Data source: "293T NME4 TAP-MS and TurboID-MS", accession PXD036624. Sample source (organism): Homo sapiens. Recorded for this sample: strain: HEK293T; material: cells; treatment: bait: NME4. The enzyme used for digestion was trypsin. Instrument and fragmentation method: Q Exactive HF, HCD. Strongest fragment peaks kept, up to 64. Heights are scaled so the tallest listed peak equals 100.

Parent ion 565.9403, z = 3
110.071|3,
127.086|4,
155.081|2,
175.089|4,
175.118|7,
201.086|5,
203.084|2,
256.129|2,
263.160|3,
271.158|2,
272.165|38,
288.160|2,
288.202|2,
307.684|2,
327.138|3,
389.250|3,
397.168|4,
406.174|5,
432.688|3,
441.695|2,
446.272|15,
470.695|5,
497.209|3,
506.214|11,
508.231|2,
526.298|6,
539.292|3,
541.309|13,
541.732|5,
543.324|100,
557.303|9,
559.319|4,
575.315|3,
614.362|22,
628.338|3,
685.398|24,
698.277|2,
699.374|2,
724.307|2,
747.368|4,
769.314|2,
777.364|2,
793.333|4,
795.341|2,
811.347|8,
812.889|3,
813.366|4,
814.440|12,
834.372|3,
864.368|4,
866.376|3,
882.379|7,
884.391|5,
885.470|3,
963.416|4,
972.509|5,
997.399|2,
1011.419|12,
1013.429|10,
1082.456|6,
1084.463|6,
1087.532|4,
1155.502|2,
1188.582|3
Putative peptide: AMIGH[Oxidation]T[Dehydrated]DSAEAAPGTIR
Estimated confidence: 0.75
Lower-ranked matches: AM[Oxidation]IGHT[Dehydrated]DSAEAAPGTIR [0.05]
Same sequence; the site is what is uncertain.
Precursor neutral mass: 1694.799 Da
Interpreted peaks, assuming the first:
- 175.118: y1
- 288.202: y2
- 389.250: y3
- 446.272: y4
- 543.324: y5
- 272.165: y5^2+
- 614.362: y6
- 307.684: y6^2+
- 685.398: y7
- 814.440: y8
- 885.470: y9
- 972.509: y10
- 1087.532: y11
- 747.368: y15^2+
- 812.889: y16^2+
- 203.084: b2
- 724.307: b7
- 811.347: b8
- 406.174: b8^2+
- 882.379: b9
- 441.695: b9^2+
- 1011.419: b10
- 506.214: b10^2+
- 1082.456: b11
- 541.732: b11^2+
- 526.298: y5-17
- 263.160: y5-18^2+
- 508.231: b5-18
- 793.333: b8-18
- 397.168: b8-18^2+
- 864.368: b9-18
- 432.688: b9-18^2+
- 497.209: b10-18^2+
- 175.089: a2
- 127.086: PG-28 internal
- 155.081: PG internal
- 201.086: AE internal
- 256.129: PGT internal
- 110.071: immonium H